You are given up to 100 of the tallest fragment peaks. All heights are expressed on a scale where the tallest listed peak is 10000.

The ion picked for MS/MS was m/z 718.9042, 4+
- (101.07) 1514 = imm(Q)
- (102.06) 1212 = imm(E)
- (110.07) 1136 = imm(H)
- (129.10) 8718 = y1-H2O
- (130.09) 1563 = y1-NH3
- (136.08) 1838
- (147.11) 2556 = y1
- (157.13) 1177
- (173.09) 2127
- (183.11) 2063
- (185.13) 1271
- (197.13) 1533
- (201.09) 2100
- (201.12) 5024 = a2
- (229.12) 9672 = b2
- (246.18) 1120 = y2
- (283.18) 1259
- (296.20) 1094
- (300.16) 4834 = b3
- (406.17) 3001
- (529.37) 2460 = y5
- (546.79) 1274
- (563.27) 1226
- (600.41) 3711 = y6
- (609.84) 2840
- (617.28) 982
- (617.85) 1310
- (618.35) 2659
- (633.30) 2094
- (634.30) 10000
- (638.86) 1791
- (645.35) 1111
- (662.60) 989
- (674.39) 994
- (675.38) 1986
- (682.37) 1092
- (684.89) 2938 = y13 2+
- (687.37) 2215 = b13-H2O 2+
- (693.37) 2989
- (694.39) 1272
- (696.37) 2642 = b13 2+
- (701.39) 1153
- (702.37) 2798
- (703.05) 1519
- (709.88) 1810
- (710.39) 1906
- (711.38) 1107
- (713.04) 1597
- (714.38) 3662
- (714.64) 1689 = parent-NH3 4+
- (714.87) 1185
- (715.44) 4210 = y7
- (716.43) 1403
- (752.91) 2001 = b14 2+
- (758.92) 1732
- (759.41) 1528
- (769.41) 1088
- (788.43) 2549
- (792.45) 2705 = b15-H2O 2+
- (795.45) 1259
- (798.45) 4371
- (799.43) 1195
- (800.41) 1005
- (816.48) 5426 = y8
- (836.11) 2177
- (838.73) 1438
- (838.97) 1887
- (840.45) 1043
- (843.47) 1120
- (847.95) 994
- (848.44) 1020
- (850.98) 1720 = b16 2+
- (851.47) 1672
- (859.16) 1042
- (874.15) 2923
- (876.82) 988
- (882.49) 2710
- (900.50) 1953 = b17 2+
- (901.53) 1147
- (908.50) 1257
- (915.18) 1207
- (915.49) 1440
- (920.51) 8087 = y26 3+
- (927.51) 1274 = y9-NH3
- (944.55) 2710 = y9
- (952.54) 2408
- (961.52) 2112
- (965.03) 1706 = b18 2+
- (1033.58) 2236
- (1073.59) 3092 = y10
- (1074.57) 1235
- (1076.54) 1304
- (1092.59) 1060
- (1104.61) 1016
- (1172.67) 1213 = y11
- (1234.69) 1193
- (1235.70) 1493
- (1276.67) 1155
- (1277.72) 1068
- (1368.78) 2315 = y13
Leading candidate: LDALAQEGAKEKHIPVVEQTDAGLLVK
Match confidence: secure
Modifications: none
Molecular formula: C127H214N34O41
Calculated mass: 2871.5706 Da
Species: Acididesulfobacillus acetoxydans
Residues the ladder does not order: L4-H13, P15-V16, G23-L25

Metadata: Sample species: Acididesulfobacillus acetoxydans. Sample conditions: strain: DSM 29876; material: cells; medium: anoxic basal medium with glycerol and yeast extract; time: mid-exponential phase; treatment: sulfate as electron acceptor (20 mM sulfate). Digestion of the proteins employed trypsin. Spectra from Orbitrap Exploris 480, fragmentation method HCD.